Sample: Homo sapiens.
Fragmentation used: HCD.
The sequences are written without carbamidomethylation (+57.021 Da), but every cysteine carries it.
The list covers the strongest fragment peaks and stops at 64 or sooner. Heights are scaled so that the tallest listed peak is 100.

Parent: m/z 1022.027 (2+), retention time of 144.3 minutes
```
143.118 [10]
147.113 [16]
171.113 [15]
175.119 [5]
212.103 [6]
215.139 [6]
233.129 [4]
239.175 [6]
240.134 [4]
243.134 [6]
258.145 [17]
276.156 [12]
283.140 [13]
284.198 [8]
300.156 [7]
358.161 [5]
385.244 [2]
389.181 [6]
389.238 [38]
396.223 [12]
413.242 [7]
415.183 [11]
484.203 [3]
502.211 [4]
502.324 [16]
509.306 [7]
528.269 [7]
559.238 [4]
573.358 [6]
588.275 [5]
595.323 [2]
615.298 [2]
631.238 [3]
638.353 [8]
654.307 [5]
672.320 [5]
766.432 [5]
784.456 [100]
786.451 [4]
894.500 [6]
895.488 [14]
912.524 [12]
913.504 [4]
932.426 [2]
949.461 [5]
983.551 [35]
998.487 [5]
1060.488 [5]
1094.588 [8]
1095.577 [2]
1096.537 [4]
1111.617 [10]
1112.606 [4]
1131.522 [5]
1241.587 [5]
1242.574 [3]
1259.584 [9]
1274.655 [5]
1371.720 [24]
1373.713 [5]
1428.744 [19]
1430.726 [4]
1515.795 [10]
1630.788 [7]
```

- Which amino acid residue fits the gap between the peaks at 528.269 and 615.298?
  The residue mass of serine (S) is 87.032, which matches the gap of 87.029.

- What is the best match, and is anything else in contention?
  * IGIEDSGPYQAQPNAILEK | very high

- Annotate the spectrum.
  147.113: y1
276.156: y2
389.238: y3
502.324: y4
573.358: y5
784.456: y7
912.524: y8
983.551: y9
1111.617: y10
1274.655: y11
1371.720: y12
1428.744: y13
1515.795: y14
1630.788: y15
171.113: b2
284.198: b3
413.242: b4
528.269: b5
615.298: b6
672.320: b7
932.426: b9
1060.488: b10
1131.522: b11
1259.584: b12
258.145: y2-H2O
766.432: y7-H2O
894.500: y8-H2O
895.488: y8-NH3
1094.588: y10-NH3
654.307: b7-H2O
1241.587: b12-H2O
1242.574: b12-NH3
143.118: a2
385.244: a4
212.103: internal PN
215.139: internal IE-CO
243.134: internal IE
283.140: internal PNA
300.156: internal GIE
358.161: internal IED
389.181: internal PYQ
396.223: internal PNAI
415.183: internal GIED
509.306: internal PNAIL
588.275: internal PYQAQ
638.353: internal PNAILE